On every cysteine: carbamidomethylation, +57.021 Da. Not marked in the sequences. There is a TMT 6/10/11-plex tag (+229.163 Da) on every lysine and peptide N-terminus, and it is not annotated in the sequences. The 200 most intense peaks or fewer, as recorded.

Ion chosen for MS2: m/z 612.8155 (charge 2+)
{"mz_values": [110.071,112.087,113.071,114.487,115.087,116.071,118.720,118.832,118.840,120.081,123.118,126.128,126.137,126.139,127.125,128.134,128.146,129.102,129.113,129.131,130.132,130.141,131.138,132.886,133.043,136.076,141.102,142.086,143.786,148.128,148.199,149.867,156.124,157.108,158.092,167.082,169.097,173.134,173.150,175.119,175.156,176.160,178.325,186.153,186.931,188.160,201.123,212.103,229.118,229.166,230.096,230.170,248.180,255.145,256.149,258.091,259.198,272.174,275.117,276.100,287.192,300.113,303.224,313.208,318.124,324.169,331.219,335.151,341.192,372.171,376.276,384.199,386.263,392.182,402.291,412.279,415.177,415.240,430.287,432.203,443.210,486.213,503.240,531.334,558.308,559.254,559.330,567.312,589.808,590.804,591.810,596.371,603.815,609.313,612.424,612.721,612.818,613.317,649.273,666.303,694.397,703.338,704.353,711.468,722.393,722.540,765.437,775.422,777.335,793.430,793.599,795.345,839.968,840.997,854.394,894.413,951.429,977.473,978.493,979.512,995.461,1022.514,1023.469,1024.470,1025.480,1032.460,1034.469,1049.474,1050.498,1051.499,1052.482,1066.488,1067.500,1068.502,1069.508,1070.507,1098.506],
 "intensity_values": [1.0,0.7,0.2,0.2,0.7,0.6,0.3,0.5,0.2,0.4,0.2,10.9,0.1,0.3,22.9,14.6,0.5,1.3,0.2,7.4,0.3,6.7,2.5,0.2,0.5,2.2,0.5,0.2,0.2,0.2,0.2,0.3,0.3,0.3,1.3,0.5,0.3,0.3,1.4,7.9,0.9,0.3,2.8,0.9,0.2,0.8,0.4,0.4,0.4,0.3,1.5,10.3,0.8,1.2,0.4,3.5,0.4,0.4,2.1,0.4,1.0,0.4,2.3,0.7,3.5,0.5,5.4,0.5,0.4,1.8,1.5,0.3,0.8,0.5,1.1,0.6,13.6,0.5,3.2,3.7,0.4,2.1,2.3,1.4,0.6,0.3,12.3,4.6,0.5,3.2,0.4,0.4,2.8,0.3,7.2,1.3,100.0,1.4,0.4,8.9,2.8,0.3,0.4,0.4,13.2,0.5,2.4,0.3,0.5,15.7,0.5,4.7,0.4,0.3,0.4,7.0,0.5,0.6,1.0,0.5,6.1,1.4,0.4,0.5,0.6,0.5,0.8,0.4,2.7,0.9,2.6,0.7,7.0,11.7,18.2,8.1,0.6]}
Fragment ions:
- y1 +R, 175.119
- y2 +C, 335.151
- y3 +P, 432.203
- y4 +A, 503.240
- y5 +Y, 666.303
- y6 +E, 795.345
- y7 +V, 894.413
- b1 +T, 331.219
- b2 +V, 430.287
- b3 +E, 559.330
- b4 +Y, 722.393
- b5 +A, 793.430
- y1-H2O, 157.108
- y1-NH3, 158.092
- y2-NH3, 318.124
- y3-NH3, 415.177
- y4-NH3, 486.213
- y5-NH3, 649.273
- y6-H2O, 777.335
- b2-H2O, 412.279
- b5-H2O, 775.422
- a1, 303.224
- a2, 402.291
- a3, 531.334
- a4, 694.397
- a5, 765.437
- precursor-H2O(2+), 603.815
- precursor(2+), 612.818
- int. AP-CO, 141.102
- int. AP, 169.097
- int. VE-CO, 201.123
- int. VE, 229.118
- int. PC-CO, 230.096
- int. PC, 258.091
- int. VEY, 392.182
- imm(R-NH3), 112.087
- imm(R), 129.113
- imm(C(cam)), 133.043
- imm(Y), 136.076
- whole tag, 230.170
- reporter ion, 126.128
- reporter ion, 126.137
- reporter ion, 127.125
- reporter ion, 128.134
- reporter ion, 129.131
- reporter ion, 130.132
- reporter ion, 130.141
- reporter ion, 131.138
- precursor(2+) isotope, 613.317
ID: TVEYAPCR, 0.99
Elemental formula: C50[13C]4H86N13[15N]O16S | Error: -0.6 ppm | Explained intensity: 72% | Backbone bonds with an ion: 7 of 7 | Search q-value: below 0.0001 | Protein match: Integrin alpha-V (ITGAV, P06756) | Residues: 166-173 | Organism: Homo sapiens | Precursor neutral mass: 1223.616 Da

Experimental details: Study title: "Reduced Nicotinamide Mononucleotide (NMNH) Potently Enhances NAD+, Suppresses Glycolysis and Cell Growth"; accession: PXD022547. Sample origin: Homo sapiens. Sample details: material: cultured cells. Peptides were produced with trypsin as the protease. The peptide ions were fragmented by HCD; the mass spectrometer was Orbitrap Fusion Lumos.